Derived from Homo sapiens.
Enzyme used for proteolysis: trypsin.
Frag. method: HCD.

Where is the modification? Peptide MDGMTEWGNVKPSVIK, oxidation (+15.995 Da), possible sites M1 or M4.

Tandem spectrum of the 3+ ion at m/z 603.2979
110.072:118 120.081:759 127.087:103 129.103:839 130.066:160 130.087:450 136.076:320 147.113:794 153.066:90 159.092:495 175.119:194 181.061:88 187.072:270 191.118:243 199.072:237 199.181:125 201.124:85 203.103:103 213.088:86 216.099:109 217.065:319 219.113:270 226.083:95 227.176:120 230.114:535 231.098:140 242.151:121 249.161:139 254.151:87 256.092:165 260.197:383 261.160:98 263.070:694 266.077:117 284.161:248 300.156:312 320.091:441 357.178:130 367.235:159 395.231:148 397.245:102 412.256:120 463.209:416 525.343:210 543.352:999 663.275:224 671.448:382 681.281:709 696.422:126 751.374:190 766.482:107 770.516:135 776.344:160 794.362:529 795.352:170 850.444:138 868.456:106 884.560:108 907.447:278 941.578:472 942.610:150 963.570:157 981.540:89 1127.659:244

M(ox)DGMTEWGNVKPSVIK, modified at M1. The modification must be on M1, not on M4, to fit b2 at 263.070 and b3 at 320.091.

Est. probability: 99%
Peak assignments: 543.352 is y5; 129.103 is y1-H2O; 147.113 is y1; 263.070 is b2; 159.092 is imm W; 941.578 is y9; 130.087 is y1-NH3; 320.091 is b3; 260.197 is y2; 671.448 is y6; 284.161 is PSV internal; 1127.659 is y10; 199.072 is b2-CH4SO; 525.343 is y5-H2O; 256.092 is b3-CH4SO; 770.516 is y7; 412.256 is VKPS internal; 884.560 is y8; 397.245 is PSVI internal